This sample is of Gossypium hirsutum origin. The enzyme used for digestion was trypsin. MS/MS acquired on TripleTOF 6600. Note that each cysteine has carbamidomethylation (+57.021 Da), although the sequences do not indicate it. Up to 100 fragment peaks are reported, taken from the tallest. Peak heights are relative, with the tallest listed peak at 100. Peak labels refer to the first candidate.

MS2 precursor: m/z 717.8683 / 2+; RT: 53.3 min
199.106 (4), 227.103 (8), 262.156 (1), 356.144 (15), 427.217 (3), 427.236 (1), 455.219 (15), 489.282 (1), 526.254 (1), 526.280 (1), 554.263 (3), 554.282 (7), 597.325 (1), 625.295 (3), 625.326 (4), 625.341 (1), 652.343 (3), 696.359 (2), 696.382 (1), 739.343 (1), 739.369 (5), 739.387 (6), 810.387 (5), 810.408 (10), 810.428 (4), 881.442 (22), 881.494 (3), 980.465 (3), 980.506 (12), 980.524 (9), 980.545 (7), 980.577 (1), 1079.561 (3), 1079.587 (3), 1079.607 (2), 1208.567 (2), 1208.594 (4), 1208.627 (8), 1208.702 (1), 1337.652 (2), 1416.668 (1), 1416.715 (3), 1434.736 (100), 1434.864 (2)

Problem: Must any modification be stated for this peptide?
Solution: None to report.

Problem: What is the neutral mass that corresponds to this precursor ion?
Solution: Computed: 1433.722 Da. Method: (m/z − 1.00728) × 2.

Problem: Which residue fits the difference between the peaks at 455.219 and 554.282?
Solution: The step is 99.063; valine (V) has residue mass 99.068 and matches it.

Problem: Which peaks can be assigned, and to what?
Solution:
ion	m/z
y2 +SR	262.156
y4 +QV	489.282
y5 +Y	652.343
y6 +S	739.369
y7 +A	810.408
y8 +A	881.442
y9 +V	980.524
y10 +V	1079.587
y11 +E	1208.627
y12 +E	1337.652
b2 +PE	227.103
b3 +E	356.144
b4 +V	455.219
b5 +V	554.282
b6 +A	625.326
b7 +A	696.359
a2	199.106
a4	427.217
a6	597.325

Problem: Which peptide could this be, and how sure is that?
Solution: PEEVVAASYQVSR (confidence 99%)